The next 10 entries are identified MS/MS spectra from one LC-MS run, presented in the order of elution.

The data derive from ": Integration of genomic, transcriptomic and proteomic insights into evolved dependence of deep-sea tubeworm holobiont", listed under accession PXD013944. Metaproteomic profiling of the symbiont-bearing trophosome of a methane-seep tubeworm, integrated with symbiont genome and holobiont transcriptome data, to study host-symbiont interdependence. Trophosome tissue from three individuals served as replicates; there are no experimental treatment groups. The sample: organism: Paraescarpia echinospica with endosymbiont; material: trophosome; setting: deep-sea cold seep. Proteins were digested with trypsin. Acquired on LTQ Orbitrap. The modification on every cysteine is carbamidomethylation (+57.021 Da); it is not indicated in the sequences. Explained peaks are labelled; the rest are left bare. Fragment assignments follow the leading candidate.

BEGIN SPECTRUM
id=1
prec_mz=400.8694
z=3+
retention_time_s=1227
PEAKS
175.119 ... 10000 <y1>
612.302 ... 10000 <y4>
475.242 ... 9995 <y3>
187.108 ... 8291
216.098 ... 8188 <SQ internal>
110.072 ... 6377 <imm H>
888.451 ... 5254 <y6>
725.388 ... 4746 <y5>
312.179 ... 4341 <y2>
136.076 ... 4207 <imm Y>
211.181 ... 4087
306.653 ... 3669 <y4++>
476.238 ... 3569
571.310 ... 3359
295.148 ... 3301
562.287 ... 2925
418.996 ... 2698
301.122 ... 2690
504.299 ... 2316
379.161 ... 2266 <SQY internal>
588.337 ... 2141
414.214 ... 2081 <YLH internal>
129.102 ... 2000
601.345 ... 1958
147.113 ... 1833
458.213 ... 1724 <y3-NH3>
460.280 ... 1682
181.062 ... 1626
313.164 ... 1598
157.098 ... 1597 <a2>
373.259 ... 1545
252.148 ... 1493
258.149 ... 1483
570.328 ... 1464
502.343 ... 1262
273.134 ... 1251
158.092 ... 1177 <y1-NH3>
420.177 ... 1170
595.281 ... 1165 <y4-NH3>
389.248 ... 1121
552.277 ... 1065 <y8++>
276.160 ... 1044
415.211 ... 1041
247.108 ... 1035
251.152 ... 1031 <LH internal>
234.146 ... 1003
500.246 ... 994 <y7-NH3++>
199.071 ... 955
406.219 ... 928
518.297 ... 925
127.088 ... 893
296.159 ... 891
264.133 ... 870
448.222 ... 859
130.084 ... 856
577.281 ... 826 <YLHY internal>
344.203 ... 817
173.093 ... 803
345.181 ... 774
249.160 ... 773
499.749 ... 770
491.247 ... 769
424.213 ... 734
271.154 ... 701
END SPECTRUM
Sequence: PSQYLHYHR
Confidence: high, 99%
Alternatives: none
Mods: none
Mass error: +2.3 ppm

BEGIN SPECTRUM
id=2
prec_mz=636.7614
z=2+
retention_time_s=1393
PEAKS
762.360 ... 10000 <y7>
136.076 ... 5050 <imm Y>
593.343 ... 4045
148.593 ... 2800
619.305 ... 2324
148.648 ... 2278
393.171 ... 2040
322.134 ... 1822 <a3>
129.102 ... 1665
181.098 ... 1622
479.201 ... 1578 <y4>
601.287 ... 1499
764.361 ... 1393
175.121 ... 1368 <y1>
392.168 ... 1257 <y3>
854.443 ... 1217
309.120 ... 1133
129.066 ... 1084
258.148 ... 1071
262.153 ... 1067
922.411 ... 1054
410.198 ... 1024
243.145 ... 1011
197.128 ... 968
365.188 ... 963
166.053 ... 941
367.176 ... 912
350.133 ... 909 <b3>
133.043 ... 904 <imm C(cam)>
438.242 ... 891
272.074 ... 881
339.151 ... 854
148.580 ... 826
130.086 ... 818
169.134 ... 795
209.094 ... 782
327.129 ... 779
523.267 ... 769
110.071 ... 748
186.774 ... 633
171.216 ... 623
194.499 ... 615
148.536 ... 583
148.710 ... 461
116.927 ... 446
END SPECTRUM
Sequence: ADYCPSVSGCR selected as M+1
Confidence: high, 98%
Alternatives: none
Mods: only the fixed ones

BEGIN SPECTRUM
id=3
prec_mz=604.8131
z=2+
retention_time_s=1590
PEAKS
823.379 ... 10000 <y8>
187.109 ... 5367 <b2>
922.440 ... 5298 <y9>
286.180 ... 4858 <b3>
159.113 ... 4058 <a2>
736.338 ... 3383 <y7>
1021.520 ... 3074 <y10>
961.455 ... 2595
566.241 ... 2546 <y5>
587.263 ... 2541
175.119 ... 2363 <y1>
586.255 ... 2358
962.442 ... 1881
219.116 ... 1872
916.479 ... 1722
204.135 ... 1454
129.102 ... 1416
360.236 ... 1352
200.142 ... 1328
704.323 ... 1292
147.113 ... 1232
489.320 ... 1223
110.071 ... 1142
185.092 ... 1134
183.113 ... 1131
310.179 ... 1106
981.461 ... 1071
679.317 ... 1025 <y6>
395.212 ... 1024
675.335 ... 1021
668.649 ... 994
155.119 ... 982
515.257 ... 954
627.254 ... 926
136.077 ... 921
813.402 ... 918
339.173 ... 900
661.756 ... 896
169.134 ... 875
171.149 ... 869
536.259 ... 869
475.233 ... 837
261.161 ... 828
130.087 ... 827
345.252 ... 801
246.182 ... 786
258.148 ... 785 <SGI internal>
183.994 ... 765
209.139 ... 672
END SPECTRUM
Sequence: SVVVSGIGCSSR selected as M+1
Confidence: high, 99%
Alternatives: none
Mods: only the fixed ones

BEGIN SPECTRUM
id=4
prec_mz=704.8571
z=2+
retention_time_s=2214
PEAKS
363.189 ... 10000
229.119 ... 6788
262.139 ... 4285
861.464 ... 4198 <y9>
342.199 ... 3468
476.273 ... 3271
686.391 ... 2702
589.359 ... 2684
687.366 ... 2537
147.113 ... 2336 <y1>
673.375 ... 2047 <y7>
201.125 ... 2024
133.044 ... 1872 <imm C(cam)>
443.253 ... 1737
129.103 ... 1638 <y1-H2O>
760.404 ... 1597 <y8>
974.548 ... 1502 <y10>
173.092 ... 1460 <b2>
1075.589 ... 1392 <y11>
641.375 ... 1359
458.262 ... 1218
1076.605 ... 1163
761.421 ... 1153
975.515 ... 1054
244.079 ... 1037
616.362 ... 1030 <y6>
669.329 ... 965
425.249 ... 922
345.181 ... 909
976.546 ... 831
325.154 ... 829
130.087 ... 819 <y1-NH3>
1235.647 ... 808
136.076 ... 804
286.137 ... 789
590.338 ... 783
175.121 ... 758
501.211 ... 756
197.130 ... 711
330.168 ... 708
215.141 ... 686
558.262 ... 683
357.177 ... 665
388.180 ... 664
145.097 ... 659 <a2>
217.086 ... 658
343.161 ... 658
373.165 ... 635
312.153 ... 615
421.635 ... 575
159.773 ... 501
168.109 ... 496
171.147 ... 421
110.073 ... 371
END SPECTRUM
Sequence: TACTITSGPGMALK selected as M+1
Confidence: high, 99%
Alternatives: none
Mods: only the fixed ones

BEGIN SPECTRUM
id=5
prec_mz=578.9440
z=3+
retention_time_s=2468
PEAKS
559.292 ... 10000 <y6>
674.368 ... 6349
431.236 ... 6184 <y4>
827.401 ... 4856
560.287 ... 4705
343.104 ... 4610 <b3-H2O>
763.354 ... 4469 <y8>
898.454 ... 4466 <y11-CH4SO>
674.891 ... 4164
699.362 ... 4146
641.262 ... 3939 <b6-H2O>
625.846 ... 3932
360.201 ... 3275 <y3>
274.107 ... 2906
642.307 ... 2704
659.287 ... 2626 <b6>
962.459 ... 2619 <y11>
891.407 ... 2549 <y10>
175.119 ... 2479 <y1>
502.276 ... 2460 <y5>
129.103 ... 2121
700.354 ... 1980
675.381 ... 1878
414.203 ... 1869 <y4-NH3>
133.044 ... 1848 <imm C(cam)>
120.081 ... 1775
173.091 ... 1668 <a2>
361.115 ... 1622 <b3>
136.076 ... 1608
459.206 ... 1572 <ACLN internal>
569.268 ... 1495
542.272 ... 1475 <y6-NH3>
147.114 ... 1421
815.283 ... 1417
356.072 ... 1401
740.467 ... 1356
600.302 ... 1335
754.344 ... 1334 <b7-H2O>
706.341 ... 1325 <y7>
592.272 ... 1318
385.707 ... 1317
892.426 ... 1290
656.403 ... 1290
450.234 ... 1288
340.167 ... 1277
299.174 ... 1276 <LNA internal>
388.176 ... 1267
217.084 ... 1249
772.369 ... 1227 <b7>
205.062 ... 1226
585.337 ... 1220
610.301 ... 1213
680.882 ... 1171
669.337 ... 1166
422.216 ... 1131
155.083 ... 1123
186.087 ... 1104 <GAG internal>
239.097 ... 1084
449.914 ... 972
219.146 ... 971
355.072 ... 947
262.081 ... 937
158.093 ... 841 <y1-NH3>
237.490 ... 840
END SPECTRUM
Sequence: EACLNALAGAGM[+15.9949]GAAGQR selected as M+1
Confidence: high, 99%
Alternatives: none
Mods: oxidation on M12

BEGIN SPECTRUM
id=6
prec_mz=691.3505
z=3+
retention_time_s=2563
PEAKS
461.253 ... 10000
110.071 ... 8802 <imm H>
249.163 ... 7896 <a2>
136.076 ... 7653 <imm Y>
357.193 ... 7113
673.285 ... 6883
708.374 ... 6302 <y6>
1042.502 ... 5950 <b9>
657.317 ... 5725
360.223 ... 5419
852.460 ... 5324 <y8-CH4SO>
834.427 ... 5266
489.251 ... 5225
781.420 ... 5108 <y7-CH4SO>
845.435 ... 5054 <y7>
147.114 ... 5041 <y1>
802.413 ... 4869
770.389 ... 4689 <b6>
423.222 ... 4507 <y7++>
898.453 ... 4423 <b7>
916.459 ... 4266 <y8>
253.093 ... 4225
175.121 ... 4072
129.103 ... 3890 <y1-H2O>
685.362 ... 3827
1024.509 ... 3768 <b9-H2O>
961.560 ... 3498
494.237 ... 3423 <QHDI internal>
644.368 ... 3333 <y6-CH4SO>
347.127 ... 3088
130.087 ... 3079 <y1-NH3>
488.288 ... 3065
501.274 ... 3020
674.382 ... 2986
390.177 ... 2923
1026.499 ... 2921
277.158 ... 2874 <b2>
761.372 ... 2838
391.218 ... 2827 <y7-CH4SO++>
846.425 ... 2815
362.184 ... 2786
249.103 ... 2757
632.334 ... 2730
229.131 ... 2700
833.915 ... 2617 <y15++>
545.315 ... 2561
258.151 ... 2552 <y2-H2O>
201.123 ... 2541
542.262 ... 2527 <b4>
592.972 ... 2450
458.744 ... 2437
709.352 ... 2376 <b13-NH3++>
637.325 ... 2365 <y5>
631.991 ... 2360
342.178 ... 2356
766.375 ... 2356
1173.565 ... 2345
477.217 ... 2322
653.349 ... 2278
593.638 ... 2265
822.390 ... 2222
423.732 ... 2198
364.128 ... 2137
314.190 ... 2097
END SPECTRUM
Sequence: LYQHDIQGSIAHATM[+15.9949]LEK selected as M+1
Confidence: high, 99%
Alternatives: none
Mods: oxidation on M15

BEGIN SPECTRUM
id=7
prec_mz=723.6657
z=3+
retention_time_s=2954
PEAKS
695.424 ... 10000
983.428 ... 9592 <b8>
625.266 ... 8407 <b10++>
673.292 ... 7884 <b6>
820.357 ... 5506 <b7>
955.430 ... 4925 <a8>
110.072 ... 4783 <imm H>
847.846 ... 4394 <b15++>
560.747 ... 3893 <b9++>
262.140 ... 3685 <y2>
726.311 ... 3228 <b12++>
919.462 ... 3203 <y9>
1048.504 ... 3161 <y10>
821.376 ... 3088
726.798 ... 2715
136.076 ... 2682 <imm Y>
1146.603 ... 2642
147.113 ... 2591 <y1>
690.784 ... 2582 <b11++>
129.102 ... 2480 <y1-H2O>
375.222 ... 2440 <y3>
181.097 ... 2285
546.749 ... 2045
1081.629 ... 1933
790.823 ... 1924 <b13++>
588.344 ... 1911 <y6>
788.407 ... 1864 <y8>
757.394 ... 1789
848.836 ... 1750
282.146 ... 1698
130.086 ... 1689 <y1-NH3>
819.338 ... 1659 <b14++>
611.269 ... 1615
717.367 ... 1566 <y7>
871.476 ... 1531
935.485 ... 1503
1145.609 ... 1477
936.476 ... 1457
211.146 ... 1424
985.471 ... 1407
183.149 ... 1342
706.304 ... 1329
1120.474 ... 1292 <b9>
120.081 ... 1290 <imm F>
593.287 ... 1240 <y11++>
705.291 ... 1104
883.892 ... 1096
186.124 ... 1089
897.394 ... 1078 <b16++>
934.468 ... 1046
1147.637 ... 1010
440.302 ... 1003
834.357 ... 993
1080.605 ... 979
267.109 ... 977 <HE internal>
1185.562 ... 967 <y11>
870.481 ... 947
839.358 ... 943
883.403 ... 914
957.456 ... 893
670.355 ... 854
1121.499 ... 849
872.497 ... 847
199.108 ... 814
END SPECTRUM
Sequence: TREGNDFYHEMAEGGVLDK selected as M+1
Confidence: high, 99%
Alternatives: none
Mods: none

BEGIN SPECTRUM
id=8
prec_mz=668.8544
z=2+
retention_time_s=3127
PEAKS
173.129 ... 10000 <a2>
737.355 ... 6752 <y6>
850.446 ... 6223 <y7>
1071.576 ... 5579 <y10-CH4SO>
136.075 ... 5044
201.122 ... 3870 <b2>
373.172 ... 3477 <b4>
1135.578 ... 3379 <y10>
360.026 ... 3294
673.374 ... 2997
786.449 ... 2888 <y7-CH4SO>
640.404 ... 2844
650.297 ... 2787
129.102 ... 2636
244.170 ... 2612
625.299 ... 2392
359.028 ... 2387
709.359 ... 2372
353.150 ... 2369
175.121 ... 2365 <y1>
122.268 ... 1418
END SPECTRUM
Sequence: SIGDIISEAM[+15.9949]KR selected as M+1
Confidence: fairly high, 90%
Alternatives: none
Mods: oxidation on M10

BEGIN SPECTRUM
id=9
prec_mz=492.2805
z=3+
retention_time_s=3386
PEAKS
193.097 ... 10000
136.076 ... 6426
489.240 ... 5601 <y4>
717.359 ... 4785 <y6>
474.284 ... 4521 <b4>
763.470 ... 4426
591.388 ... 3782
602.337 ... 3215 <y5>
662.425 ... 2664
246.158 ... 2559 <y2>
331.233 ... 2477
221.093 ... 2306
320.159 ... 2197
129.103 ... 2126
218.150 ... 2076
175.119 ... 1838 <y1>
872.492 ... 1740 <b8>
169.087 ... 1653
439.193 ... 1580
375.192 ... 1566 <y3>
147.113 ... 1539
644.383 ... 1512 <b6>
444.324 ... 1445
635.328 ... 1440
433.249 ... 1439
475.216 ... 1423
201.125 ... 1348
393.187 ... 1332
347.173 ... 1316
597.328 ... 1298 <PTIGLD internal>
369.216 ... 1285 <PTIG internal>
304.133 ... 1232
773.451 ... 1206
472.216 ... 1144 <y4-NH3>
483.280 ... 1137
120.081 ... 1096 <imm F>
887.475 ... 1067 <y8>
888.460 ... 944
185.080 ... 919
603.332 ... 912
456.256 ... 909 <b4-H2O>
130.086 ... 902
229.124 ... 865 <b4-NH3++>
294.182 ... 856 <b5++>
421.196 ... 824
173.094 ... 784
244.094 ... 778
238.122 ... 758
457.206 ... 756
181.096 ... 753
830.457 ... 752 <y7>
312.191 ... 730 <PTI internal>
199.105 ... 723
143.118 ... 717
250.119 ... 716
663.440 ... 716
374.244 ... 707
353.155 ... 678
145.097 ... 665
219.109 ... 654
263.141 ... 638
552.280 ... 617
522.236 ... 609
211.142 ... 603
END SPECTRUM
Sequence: KFPTIGLDINEAR selected as M+1
Confidence: fairly high, 90%
Alternatives: none
Mods: none

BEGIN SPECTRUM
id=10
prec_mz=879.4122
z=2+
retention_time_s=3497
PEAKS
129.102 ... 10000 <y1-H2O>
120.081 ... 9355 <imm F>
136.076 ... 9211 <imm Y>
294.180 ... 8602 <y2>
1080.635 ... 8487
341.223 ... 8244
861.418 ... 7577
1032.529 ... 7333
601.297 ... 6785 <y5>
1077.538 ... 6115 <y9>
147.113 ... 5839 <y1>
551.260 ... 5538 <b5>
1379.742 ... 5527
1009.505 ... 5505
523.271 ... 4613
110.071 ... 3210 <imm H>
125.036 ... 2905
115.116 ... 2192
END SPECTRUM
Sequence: EVQGHESELFGSYFK selected as M+1
Confidence: fairly high, 90%
Alternatives: none
Mods: none